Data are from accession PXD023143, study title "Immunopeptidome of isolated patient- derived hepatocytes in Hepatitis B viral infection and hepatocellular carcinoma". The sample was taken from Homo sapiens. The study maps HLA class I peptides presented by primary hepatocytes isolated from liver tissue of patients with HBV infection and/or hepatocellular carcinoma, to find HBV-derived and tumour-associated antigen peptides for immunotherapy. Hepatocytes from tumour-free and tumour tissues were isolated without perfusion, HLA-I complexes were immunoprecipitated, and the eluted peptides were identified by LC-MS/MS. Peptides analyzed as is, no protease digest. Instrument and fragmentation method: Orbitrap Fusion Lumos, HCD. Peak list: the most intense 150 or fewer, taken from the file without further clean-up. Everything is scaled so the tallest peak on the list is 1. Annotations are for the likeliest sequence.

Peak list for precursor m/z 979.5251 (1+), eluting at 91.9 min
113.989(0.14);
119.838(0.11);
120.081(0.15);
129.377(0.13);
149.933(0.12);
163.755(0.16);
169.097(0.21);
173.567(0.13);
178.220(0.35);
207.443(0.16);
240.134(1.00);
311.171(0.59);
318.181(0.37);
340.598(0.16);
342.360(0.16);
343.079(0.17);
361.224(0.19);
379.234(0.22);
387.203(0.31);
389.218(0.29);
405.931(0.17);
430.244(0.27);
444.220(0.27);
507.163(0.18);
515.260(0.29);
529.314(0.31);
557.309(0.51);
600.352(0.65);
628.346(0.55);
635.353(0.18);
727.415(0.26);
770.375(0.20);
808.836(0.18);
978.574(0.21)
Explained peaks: b2 = 169.097, b3 = 240.134, b4 = 311.171, b6 = 515.260, b7 = 628.346, b8 = 727.415, a7 = 600.352, FGL internal = 318.181, PAAF internal = 387.203, AFGL internal = 389.218, PAAFGL internal = 557.309, Imm-F = 120.081
First choice: APAAFGLVSF
Reliability: firm
Runners-up: n/a
Mods: none
Calculated monoisotopic mass: 978.5175 Da
Mass error: +0.4 ppm
Matched intensity: 55%
Order not fixed by the main ion series: A1-P2, F5-G6, S9-F10